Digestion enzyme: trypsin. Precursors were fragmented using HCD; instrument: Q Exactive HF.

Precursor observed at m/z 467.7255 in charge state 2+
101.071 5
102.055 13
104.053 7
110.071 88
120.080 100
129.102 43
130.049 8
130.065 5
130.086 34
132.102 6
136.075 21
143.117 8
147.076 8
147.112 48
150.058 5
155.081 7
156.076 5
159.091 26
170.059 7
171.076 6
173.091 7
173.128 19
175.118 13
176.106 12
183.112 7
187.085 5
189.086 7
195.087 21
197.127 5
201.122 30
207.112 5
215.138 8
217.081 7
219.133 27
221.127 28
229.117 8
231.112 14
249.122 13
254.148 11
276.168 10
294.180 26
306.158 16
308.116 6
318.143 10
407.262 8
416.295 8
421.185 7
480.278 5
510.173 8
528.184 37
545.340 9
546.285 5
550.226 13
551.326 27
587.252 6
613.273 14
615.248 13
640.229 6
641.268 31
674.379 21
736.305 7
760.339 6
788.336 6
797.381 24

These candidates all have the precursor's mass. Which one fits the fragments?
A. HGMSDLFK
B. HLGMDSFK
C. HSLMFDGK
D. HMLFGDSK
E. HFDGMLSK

The answer is A, HGMSDLFK. Matched b and y ions stand at 8 for A, 5 for B, 3 for C, 3 for D and 3 for E.

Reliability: very high, 99%
Peak labels: imm(F) 120.080, imm(H) 110.071, y1 147.112, y1-H2O 129.102, b5 528.184, y1-NH3 130.086, b6 641.268, DL-CO internal 201.122, y2 294.180, y7 797.381, b2 195.087, a6 613.273, y2-H2O 276.168, b5-H2O 510.173, y3 407.262, DL internal 229.117, imm(M) 104.053, b3-H2O 308.116, a7 760.339, b7 788.336